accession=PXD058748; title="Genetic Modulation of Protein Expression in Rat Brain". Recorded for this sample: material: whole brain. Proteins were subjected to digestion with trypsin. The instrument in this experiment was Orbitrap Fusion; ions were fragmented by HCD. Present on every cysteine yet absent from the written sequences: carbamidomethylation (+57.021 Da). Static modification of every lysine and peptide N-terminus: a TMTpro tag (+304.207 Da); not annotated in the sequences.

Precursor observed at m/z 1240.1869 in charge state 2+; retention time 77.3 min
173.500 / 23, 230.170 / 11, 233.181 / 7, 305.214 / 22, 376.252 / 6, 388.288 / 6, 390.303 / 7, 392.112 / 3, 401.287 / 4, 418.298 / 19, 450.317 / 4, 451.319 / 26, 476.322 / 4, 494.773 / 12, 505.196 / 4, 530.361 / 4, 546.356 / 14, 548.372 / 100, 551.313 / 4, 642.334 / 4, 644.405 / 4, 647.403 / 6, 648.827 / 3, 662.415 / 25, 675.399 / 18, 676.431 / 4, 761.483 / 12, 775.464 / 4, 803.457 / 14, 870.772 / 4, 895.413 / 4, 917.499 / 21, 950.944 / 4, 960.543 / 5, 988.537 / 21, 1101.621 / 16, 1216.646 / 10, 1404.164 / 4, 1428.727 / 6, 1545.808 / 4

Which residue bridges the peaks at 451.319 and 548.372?
The distance between the peaks is 97.053, which fits the residue mass of proline (P), 97.053.

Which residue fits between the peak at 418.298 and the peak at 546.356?
gap=128.058; residue=glutamine (Q); residue mass=128.059

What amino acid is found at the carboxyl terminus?
K, that is, lysine.

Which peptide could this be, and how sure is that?
LQEQNAIDM(ox)EIIVNPK (firm, 99%)

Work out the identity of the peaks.
451.319: y1, 548.372: y2, 662.415: y3, 761.483: y4, 418.298: b1, 546.356: b2, 675.399: b3, 803.457: b4, 917.499: b5, 988.537: b6, 1101.621: b7, 1216.646: b8, 530.361: y2-H2O, 644.405: y3-H2O, 1428.727: b10-CH4SO, 390.303: a1, 647.403: a3, 775.464: a4, 960.543: a6, 392.112: DM(ox)E internal, 505.196: IDM(ox)E internal, 305.214: cleaved tag

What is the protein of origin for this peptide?
UTP--glucose-1-phosphate uridylyltransferase (Ugp2, A0A9K3Y8H8), residues 342 to 357.

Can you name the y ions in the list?
y1, y2, y3 and y4.

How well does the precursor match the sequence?
The error is -2.3 ppm relative to the theoretical m/z of 1240.1897.

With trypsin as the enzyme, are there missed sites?
Zero missed sites.